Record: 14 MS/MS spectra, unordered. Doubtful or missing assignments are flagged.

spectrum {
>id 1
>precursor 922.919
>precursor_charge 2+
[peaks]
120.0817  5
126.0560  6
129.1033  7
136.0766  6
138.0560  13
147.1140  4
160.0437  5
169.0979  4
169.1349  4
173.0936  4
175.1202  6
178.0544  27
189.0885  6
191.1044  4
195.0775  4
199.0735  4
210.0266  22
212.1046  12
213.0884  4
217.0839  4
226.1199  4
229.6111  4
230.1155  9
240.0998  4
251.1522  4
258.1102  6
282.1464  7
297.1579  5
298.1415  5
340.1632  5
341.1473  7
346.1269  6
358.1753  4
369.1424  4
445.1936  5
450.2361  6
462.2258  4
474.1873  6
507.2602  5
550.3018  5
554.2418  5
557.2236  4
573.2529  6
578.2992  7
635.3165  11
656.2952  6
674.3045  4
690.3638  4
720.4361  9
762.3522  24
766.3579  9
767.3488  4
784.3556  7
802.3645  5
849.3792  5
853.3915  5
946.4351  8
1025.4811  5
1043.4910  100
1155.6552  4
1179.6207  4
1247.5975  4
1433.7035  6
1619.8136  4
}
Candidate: VSEEQTQPPSPAGAGMSTA
Assignment confidence: strong, 90%
Could also be: none
PTMs: none
Fragment annotation:
m/z 169.0979: b2-H2O
m/z 173.0936: y2-H2O
m/z 191.1044: y2
m/z 226.1199: internal PAG
m/z 282.1464: internal PPS
m/z 297.1579: internal PAGA
m/z 298.1415: b3-H2O
m/z 340.1632: internal QTQ-H2O
m/z 346.1269: internal SEE
m/z 358.1753: internal QTQ
m/z 445.1936: b4
m/z 450.2361: internal PPSPA
m/z 474.1873: internal SEEQ
m/z 507.2602: internal PPSPAG
m/z 573.2529: b5
m/z 656.2952: b6-H2O
m/z 674.3045: b6
m/z 762.3522: y9
m/z 784.3556: b7-H2O
m/z 802.3645: b7
m/z 849.3792: y10
m/z 946.4351: y11
m/z 1025.4811: y12-H2O
m/z 1043.4910: y12

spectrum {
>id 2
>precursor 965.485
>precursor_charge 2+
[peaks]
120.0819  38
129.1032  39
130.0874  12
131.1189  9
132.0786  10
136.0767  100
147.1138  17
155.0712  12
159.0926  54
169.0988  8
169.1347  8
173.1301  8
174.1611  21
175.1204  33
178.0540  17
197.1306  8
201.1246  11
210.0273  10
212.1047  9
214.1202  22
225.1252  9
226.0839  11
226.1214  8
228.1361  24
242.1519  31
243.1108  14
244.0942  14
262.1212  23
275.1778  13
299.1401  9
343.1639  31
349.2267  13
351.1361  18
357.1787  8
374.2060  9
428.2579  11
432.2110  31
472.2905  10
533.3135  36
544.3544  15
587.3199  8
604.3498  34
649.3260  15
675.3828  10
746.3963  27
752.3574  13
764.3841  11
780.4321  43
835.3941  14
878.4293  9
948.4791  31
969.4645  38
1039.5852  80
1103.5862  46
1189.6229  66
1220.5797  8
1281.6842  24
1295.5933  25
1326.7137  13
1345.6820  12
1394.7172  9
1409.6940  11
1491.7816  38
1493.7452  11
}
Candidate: VNELQ(+0.98)NQPLELDTM(+15.99)LR
Assignment confidence: very weak, 20%
Could also be: ARRVTDAPQGTLC(+57.02)GTGNR, very weak, 15%; VNELQN(+0.98)QPLELDTM(+15.99)LR, very weak, 5%
Fragment annotation for the leading candidate:
m/z 175.1204: y1
m/z 214.1202: b2
m/z 343.1639: b3
m/z 472.2905: y4-CH4SO
m/z 587.3199: y5-CH4SO
m/z 746.3963: y6-H2O
m/z 1039.5852: y9-CH4SO
m/z 1103.5862: y9
m/z 1281.6842: y11-CH4SO
m/z 1345.6820: y11

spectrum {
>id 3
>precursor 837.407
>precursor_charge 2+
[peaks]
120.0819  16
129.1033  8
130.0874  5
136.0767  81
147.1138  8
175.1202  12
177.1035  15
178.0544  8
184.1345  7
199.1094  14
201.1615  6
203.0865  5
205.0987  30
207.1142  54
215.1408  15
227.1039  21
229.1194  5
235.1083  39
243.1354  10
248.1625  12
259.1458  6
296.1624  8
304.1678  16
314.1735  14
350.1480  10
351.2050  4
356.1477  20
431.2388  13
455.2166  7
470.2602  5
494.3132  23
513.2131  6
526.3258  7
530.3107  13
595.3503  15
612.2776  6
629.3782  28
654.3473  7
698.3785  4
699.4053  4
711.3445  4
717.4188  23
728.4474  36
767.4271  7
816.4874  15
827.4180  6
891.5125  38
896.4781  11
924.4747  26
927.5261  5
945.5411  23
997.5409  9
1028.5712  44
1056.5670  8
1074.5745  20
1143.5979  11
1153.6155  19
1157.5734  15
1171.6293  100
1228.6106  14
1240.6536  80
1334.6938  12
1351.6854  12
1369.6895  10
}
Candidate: EIAMAC(+57.02)SAALC(+57.02)PHLK at M+2
Assignment confidence: moderate, 75%
Could also be: none
Fragment annotation:
m/z 129.1033: y1-H2O
m/z 130.0874: y1-NH3
m/z 147.1138: y1
m/z 215.1408: a2
m/z 243.1354: b2
m/z 296.1624: b3-H2O
m/z 314.1735: b3
m/z 494.3132: y4
m/z 654.3473: y5
m/z 767.4271: y6

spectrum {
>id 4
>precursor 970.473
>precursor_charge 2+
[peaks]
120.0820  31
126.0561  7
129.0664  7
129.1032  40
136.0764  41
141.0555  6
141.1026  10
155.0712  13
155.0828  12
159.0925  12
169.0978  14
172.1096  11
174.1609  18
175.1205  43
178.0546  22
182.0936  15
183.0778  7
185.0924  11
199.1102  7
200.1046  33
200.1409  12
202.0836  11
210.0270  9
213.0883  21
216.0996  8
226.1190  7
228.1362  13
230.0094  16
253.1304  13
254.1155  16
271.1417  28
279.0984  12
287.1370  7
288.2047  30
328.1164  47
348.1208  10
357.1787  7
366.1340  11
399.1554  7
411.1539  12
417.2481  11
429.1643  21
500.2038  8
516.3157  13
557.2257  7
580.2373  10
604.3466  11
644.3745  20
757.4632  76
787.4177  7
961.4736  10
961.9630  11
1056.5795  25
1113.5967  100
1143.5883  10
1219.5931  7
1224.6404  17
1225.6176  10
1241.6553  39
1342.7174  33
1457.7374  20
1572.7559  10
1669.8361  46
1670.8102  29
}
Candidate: QAAPDDTQGSPDLGAVELR
Assignment confidence: very strong, 99%
Could also be: none
PTMs: none
Fragment annotation:
m/z 129.0664: internal GA
m/z 141.1026: internal AP-CO
m/z 169.0978: internal AP
m/z 172.1096: a2
m/z 175.1205: y1
m/z 182.0936: b2-H2O
m/z 183.0778: b2-NH3
m/z 185.0924: internal SP
m/z 200.1046: b2
m/z 213.0883: internal PD
m/z 228.1362: internal GAV
m/z 253.1304: b3-H2O
m/z 254.1155: b3-NH3
m/z 271.1417: b3
m/z 287.1370: internal TQG
m/z 288.2047: y2
m/z 328.1164: internal PDD
m/z 357.1787: internal DLGA
m/z 399.1554: internal APDD
m/z 417.2481: y3
m/z 429.1643: internal PDDT
m/z 516.3157: y4
m/z 557.2257: internal PDDTQ
m/z 580.2373: b6-H2O
m/z 644.3745: y6
m/z 757.4632: y7
m/z 961.4736: precursor-H2O++
m/z 961.9630: precursor-NH3++
m/z 1056.5795: y10
m/z 1113.5967: y11
m/z 1224.6404: y12-NH3
m/z 1241.6553: y12
m/z 1342.7174: y13
m/z 1457.7374: y14
m/z 1572.7559: y15
m/z 1669.8361: y16

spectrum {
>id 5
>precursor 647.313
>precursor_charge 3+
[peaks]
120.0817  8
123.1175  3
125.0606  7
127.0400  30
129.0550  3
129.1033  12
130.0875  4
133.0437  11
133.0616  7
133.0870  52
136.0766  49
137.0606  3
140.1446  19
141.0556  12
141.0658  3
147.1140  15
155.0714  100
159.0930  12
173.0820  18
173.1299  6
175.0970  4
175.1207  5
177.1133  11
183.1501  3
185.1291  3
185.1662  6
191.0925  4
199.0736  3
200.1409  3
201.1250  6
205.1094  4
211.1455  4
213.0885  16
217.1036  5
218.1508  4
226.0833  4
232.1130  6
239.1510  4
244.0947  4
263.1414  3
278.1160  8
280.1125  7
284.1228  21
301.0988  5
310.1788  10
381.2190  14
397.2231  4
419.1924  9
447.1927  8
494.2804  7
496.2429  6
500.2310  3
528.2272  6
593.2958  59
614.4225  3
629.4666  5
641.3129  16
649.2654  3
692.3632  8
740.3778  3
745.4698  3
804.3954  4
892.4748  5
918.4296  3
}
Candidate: M(+15.99)PPWIYNESLVPDAYK at M+1
Assignment confidence: moderate, 70%
Could also be: MPP(+15.99)WIYNESLVPDAYK at M+1, very weak, 10%; MP(+15.99)PWIYNESLVPDAYK at M+1, very weak, 10%; M(+15.99)PPWIYN(+0.98)ESLVPDAYK, very weak, 5%
Fragment annotation for the leading candidate:
m/z 129.1033: y1-H2O
m/z 130.0875: y1-NH3
m/z 136.0766: imm Y
m/z 147.1140: y1
m/z 159.0930: imm W
m/z 217.1036: a2
m/z 310.1788: y2
m/z 381.2190: y3
m/z 397.2231: internal PWI
m/z 447.1927: internal PDAY
m/z 494.2804: internal PPWI
m/z 496.2429: y4
m/z 528.2272: b4
m/z 593.2958: y5
m/z 641.3129: b5
m/z 692.3632: y6
m/z 740.3778: b6-CH4SO
m/z 892.4748: y8
m/z 918.4296: b7

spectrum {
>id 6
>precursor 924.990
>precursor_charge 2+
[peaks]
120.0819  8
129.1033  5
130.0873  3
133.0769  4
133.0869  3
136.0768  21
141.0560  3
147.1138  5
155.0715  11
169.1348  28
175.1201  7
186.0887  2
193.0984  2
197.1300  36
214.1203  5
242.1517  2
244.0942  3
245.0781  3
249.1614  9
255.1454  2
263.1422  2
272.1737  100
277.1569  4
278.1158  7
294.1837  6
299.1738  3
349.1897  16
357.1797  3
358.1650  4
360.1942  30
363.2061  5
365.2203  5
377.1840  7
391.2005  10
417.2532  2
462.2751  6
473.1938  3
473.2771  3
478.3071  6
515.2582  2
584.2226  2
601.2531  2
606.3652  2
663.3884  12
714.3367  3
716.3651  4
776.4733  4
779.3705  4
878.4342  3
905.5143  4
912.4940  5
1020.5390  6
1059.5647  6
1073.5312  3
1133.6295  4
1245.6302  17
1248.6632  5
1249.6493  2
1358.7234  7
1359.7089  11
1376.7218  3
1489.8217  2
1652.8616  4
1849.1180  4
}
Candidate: PVYIQDLDEIGQLAFK
Assignment confidence: very strong, 99%
Could also be: none
PTMs: none
Fragment annotation:
m/z 120.0819: imm F
m/z 129.1033: y1-H2O
m/z 130.0873: y1-NH3
m/z 136.0768: imm Y
m/z 147.1138: y1
m/z 169.1348: a2
m/z 186.0887: internal GQ
m/z 197.1300: b2
m/z 242.1517: internal IQ
m/z 244.0942: internal QD
m/z 245.0781: internal DE
m/z 263.1422: internal VY
m/z 277.1569: y2-NH3
m/z 294.1837: y2
m/z 299.1738: internal IGQ
m/z 357.1797: internal IQD
m/z 358.1650: internal LDE
m/z 360.1942: b3
m/z 365.2203: y3
m/z 473.1938: internal DLDE
m/z 473.2771: b4
m/z 478.3071: y4
m/z 606.3652: y5
m/z 663.3884: y6
m/z 716.3651: b6
m/z 776.4733: y7
m/z 905.5143: y8
m/z 1020.5390: y9
m/z 1073.5312: b9
m/z 1133.6295: y10
m/z 1248.6632: y11
m/z 1376.7218: y12
m/z 1652.8616: y14

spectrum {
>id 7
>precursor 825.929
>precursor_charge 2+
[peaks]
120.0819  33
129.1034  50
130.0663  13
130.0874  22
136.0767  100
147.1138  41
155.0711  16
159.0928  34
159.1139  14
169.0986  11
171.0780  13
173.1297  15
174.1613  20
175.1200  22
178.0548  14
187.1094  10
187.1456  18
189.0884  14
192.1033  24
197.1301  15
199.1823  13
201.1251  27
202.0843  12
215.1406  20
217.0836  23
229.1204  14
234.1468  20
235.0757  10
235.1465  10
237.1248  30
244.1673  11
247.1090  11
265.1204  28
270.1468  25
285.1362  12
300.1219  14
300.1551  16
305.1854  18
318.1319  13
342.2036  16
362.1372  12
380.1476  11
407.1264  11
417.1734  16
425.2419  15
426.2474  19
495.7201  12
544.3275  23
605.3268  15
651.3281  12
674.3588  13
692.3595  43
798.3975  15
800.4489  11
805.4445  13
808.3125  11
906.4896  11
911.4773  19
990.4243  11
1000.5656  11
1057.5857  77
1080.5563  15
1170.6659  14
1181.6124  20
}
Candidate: YTDTLGSIQQHFLK
Assignment confidence: very strong, 99%
Could also be: none
PTMs: none
Fragment annotation:
m/z 120.0819: imm F
m/z 129.1034: y1-H2O
m/z 130.0874: y1-NH3
m/z 136.0767: imm Y
m/z 147.1138: y1
m/z 237.1248: a2
m/z 247.1090: b2-H2O
m/z 265.1204: b2
m/z 300.1219: internal TDT-H2O
m/z 318.1319: internal TDT
m/z 362.1372: b3-H2O
m/z 380.1476: b3
m/z 544.3275: y4
m/z 800.4489: y6
m/z 1000.5656: y8
m/z 1057.5857: y9
m/z 1170.6659: y10

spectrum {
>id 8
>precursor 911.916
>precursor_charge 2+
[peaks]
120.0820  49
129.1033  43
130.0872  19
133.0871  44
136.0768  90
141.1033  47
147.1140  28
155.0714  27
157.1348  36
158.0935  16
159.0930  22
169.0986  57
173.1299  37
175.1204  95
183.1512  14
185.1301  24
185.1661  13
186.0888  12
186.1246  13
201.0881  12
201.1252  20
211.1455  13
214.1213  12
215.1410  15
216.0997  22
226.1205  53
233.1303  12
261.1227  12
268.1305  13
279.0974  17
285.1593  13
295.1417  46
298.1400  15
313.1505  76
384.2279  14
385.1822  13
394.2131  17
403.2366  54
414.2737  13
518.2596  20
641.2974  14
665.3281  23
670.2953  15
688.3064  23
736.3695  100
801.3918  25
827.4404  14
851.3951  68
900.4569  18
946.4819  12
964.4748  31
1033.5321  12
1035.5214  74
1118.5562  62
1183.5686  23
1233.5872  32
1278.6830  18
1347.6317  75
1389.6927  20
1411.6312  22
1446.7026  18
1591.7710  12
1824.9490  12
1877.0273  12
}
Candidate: PAGSVNDM(+15.99)ALDAFDLDR
Assignment confidence: very strong, 99%
Could also be: none
PTMs: oxidation on M8
Fragment annotation:
m/z 120.0820: imm F
m/z 141.1033: a2
m/z 157.1348: internal AL-CO
m/z 158.0935: y1-NH3
m/z 169.0986: b2
m/z 175.1204: y1
m/z 185.1301: internal AL
m/z 186.1246: internal VN-CO
m/z 214.1213: internal VN
m/z 216.0997: internal AGS
m/z 226.1205: b3
m/z 285.1593: a4
m/z 295.1417: b4-H2O
m/z 313.1505: b4
m/z 394.2131: b5-H2O
m/z 403.2366: y3
m/z 518.2596: y4
m/z 641.2974: b7
m/z 665.3281: y5
m/z 736.3695: y6
m/z 851.3951: y7
m/z 946.4819: y8-H2O
m/z 964.4748: y8
m/z 1035.5214: y9
m/z 1118.5562: y10-CH4SO
m/z 1233.5872: y11-CH4SO
m/z 1347.6317: y12-CH4SO
m/z 1411.6312: y12
m/z 1446.7026: y13-CH4SO

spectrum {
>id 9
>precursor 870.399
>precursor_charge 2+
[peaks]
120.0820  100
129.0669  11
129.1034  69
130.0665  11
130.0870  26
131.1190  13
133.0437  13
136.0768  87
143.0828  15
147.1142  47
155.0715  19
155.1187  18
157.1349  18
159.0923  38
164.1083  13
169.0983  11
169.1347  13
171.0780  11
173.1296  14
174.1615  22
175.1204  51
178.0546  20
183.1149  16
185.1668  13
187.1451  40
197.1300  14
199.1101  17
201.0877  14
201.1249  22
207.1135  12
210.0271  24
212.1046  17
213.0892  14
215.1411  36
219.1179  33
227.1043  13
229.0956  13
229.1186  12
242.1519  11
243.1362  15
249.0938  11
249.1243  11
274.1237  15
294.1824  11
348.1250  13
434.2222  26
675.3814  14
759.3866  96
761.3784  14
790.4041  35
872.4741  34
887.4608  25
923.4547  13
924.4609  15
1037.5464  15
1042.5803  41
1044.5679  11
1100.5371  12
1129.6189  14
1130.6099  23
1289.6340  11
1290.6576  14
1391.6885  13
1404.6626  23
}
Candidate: AEM(+15.99)TC(+57.02)SGILPIDQMR at M+2
Assignment confidence: strong, 90%
Could also be: none
PTMs: oxidation on M3 and carbamidomethylation on C5
Fragment annotation:
m/z 133.0437: imm C(cam)
m/z 175.1204: y1
m/z 201.0877: b2
m/z 348.1250: b3
m/z 434.2222: y3
m/z 759.3866: y6
m/z 872.4741: y7
m/z 1042.5803: y9
m/z 1129.6189: y10
m/z 1289.6340: y11

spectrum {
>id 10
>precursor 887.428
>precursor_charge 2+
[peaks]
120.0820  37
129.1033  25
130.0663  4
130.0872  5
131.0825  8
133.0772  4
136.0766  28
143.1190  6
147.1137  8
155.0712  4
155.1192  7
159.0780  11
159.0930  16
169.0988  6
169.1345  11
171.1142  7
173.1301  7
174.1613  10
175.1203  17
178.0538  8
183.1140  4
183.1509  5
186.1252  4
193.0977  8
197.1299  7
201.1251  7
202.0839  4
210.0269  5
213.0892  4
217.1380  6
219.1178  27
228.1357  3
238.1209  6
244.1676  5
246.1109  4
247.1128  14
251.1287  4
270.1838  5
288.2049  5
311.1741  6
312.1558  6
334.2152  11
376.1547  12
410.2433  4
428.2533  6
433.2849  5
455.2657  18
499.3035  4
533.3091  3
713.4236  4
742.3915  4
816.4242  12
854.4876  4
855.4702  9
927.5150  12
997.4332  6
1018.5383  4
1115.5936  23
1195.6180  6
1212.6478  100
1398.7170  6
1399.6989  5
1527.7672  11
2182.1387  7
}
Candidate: M(+15.99)VEGEPPYLNENPLR
Assignment confidence: very strong, 99%
Could also be: none
PTMs: oxidation on M1
Fragment annotation:
m/z 136.0766: imm Y
m/z 175.1203: y1
m/z 183.1140: b2-CH4SO
m/z 219.1178: a2
m/z 228.1357: internal LN
m/z 247.1128: b2
m/z 288.2049: y2
m/z 312.1558: b3-CH4SO
m/z 376.1547: b3
m/z 499.3035: y4
m/z 742.3915: y6
m/z 855.4702: y7
m/z 1018.5383: y8
m/z 1115.5936: y9
m/z 1195.6180: y10-NH3
m/z 1212.6478: y10
m/z 1398.7170: y12
m/z 1527.7672: y13

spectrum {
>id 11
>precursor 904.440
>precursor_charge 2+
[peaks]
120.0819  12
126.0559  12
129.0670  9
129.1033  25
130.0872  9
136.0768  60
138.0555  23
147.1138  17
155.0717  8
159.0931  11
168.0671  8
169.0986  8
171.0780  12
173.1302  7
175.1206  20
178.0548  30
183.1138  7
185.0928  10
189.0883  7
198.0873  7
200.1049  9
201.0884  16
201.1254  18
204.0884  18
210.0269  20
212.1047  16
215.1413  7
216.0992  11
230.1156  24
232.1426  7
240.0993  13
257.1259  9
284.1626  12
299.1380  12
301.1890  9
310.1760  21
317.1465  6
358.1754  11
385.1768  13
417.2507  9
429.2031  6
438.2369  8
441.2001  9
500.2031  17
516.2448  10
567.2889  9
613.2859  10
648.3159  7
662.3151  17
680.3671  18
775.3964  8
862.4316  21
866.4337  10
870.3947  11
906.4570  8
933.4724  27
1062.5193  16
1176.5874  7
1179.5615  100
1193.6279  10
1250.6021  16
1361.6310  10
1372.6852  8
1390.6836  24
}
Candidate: ISTQQAPSEADLEQYK
Assignment confidence: very strong, 99%
Could also be: none
PTMs: none
Fragment annotation:
m/z 129.1033: y1-H2O
m/z 130.0872: y1-NH3
m/z 136.0768: imm Y
m/z 147.1138: y1
m/z 173.1302: a2
m/z 183.1138: b2-H2O
m/z 201.1254: b2
m/z 284.1626: b3-H2O
m/z 299.1380: internal STQ-H2O
m/z 310.1760: y2
m/z 317.1465: internal STQ
m/z 358.1754: internal TQQ
m/z 385.1768: internal APSE
m/z 429.2031: internal EADL
m/z 438.2369: y3
m/z 500.2031: internal PSEAD
m/z 567.2889: y4
m/z 613.2859: internal PSEADL
m/z 680.3671: y5
m/z 866.4337: y7
m/z 1179.5615: y10
m/z 1250.6021: y11
m/z 1361.6310: y12-NH3

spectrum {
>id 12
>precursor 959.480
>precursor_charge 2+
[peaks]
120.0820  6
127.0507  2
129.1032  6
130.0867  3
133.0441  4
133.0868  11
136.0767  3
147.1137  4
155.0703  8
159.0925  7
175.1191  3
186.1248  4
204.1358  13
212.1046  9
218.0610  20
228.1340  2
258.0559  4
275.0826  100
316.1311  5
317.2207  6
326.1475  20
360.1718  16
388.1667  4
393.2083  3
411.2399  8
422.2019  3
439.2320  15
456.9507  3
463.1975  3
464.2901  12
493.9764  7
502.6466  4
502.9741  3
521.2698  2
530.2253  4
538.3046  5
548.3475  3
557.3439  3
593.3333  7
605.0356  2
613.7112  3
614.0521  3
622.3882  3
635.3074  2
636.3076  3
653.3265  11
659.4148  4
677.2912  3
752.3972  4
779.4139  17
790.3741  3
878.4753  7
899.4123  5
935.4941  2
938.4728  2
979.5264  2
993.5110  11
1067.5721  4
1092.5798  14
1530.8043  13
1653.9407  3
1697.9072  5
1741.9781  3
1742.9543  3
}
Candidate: C(+57.02)GGLPNNIVDVWEFLGK
Assignment confidence: very strong, 99%
Could also be: none
PTMs: carbamidomethylation on C1
Fragment annotation:
m/z 120.0820: imm F
m/z 129.1032: y1-H2O
m/z 130.0867: y1-NH3
m/z 133.0441: a1
m/z 147.1137: y1
m/z 159.0925: imm W
m/z 186.1248: y2-H2O
m/z 204.1358: y2
m/z 212.1046: internal PN
m/z 218.0610: b2
m/z 228.1340: internal NI
m/z 275.0826: b3
m/z 316.1311: internal WE
m/z 317.2207: y3
m/z 326.1475: internal PNN
m/z 360.1718: a4
m/z 388.1667: b4
m/z 439.2320: internal LPNN
m/z 463.1975: internal WEF
m/z 464.2901: y4
m/z 530.2253: internal DVWE
m/z 538.3046: internal PNNIV
m/z 593.3333: y5
m/z 653.3265: internal PNNIVD
m/z 779.4139: y6
m/z 878.4753: y7
m/z 993.5110: y8
m/z 1092.5798: y9
m/z 1530.8043: y13

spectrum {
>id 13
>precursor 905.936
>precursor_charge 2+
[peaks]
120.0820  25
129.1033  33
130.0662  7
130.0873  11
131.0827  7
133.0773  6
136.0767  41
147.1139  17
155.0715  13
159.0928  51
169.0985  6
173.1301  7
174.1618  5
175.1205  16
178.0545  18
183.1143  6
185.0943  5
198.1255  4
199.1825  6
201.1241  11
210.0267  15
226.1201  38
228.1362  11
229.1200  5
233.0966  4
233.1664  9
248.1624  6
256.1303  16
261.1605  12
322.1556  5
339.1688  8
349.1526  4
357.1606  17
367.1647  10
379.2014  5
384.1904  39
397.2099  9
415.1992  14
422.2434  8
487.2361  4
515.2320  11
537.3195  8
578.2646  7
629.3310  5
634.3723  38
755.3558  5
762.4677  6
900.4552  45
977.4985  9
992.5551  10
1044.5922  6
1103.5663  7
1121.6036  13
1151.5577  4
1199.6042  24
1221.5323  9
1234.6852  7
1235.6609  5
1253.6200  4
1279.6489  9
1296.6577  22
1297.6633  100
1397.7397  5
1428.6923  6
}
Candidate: (+57.02)-TPQMPPTTPSSSFFTK
Assignment confidence: moderate, 65%
Could also be: none
Fragment annotation:
m/z 120.0820: imm F
m/z 129.1033: y1-H2O
m/z 130.0873: y1-NH3
m/z 131.0827: a1
m/z 147.1139: y1
m/z 228.1362: a2
m/z 248.1624: y2
m/z 256.1303: b2
m/z 357.1606: internal PQM
m/z 367.1647: b3-NH3
m/z 384.1904: b3
m/z 397.2099: internal PPTT
m/z 487.2361: a4
m/z 515.2320: b4
m/z 629.3310: y5
m/z 900.4552: y8
m/z 1199.6042: y11
m/z 1296.6577: y12

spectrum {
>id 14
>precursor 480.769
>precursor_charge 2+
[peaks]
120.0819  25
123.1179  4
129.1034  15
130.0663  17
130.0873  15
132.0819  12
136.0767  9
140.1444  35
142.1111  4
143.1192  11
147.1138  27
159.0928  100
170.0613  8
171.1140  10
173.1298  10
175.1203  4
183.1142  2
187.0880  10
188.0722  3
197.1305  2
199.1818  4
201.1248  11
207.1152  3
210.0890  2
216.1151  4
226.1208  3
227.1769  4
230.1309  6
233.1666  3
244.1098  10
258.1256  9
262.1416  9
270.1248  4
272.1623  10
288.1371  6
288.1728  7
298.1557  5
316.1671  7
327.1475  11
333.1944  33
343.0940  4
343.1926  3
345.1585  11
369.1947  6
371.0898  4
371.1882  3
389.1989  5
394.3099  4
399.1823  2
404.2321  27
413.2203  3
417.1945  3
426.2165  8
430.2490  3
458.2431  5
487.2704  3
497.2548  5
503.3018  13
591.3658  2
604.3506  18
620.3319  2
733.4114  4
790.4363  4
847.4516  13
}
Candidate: LNMVVSAAR
Assignment confidence: moderate, 75%
Could also be: none
Fragment annotation:
m/z 175.1203: y1
m/z 404.2321: y4
m/z 430.2490: a4
m/z 458.2431: b4
m/z 503.3018: y5
m/z 733.4114: y7
m/z 847.4516: y8

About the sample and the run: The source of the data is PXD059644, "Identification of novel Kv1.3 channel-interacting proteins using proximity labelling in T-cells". Origin (species): Homo sapiens. The digest was prepared with trypsin. The instrument was Q Exactive. Where isotope peaks gave a fragment's charge, it was converted to its singly charged m/z.